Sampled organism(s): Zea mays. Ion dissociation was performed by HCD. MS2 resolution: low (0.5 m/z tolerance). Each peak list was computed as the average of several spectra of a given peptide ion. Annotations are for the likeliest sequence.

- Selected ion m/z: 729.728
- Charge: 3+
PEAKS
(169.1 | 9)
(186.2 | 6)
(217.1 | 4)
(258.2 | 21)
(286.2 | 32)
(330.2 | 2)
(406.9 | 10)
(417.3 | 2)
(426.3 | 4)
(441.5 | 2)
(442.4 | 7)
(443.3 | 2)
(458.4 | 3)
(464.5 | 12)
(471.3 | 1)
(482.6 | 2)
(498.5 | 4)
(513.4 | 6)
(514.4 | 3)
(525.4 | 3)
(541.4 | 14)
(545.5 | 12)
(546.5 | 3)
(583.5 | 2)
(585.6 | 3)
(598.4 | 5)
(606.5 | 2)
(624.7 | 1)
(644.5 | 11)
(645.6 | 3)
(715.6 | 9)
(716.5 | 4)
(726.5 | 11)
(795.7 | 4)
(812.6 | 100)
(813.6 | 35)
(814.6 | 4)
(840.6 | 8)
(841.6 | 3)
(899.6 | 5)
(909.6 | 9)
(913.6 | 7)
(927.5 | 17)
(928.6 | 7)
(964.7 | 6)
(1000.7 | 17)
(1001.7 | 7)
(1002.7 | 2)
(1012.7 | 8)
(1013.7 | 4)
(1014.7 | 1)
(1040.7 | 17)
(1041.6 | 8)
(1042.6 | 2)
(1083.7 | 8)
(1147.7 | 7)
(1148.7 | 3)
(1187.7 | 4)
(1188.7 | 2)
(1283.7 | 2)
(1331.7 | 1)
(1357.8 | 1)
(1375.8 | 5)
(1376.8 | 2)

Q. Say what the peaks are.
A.
  406.9 y8(2+)
  442.4 b3
  443.3 b3 iso1
  458.4 y4
  464.5 b8(2+)
  513.4 a4
  541.4 b4
  545.5 y5
  546.5 y5 iso1
  598.4 b5
  644.5 y6
  645.6 y6 iso1
  715.6 y7
  716.5 y7 iso1
  726.5 b6
  812.6 y8
  813.6 y8 iso1
  840.6 b7
  841.6 b7 iso1
  899.6 a8
  909.6 b8-H2O
  913.6 y9
  927.5 b8
  928.6 b8 iso1
  1000.7 y10
  1001.7 y10 iso1
  1012.7 a9
  1040.7 b9
  1041.6 b9 iso1
  1147.7 y11
  1148.7 y11 iso1
  1187.7 b10
  1188.7 b10 iso1
  1375.8 b12
  1376.8 b12 iso1

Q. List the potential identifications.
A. RVWVGQNSLM[Oxidation]STPAVSAVIR
Confidence in the match: almost certain, 99%
Runners-up: none found

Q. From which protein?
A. Phosphoglucomutase, cytoplasmic 1 (P93804), residues 86 to 105; number of other genes with the same peptide: 1.

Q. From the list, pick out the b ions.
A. b3, b4, b5, b6, b7, b8, b9, b10 and b12.

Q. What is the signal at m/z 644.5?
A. The peak at m/z 644.5 is the ion y6, which here means the last 6 residues (VSAVIR), charge 1+.